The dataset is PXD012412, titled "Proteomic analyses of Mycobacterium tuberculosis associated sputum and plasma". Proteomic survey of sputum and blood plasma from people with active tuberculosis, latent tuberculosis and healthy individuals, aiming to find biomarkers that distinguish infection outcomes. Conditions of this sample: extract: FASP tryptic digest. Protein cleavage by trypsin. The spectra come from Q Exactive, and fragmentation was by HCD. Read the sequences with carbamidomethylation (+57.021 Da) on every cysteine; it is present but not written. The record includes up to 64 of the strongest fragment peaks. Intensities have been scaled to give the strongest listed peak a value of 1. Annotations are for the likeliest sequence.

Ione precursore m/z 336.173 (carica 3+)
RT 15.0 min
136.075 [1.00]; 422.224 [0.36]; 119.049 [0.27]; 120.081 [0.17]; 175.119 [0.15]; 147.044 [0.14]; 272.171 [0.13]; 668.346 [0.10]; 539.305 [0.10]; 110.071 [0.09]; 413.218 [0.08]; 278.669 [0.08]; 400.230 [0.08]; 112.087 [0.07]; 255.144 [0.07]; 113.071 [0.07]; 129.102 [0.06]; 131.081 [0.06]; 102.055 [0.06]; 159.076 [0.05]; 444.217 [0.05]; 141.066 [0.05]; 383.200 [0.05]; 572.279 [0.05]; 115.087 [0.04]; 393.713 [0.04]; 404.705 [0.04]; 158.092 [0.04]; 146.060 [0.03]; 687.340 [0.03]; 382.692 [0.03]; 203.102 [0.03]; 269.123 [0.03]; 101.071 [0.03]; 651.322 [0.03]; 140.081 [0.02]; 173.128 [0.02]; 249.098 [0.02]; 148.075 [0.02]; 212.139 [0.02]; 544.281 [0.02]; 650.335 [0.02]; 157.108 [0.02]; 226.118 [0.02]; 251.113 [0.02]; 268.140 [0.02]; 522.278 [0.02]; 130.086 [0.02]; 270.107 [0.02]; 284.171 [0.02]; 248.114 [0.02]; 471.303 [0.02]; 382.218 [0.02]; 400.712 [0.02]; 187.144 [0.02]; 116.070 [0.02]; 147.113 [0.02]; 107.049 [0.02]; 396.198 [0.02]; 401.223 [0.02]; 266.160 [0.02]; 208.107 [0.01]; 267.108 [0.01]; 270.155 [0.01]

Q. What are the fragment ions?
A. 175.119 y1 +R | 272.171 y2 +P | 400.230 y3 +Q | 278.669 y4^2 +R | 393.713 y6^2 +TE | 422.224 y7^2 +G | 157.108 y1-H2O | 158.092 y1-NH3 | 255.144 y2-NH3 | 382.218 y3-H2O | 383.200 y3-NH3 | 539.305 y4-NH3 | 270.155 y4-NH3^2 | 668.346 y5-NH3 | 413.218 y7-H2O^2 | 131.081 int(GT-CO) | 141.066 int(GT-H2O) | 159.076 int(GT) | 226.118 int(QP) | 444.217 int(GTER) | 101.071 Imm-Q | 102.055 Imm-E | 112.087 Imm-R-NH3 | 136.075 Imm-Y

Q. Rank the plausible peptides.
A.
* YGTERQPR (prob. 99%)

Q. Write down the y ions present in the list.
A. y1, y2, y3, y4, y6 and y7.

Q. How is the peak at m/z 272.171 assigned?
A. Peak at m/z 272.171, assigned y2: the last 2 residues (PR), charge 1+.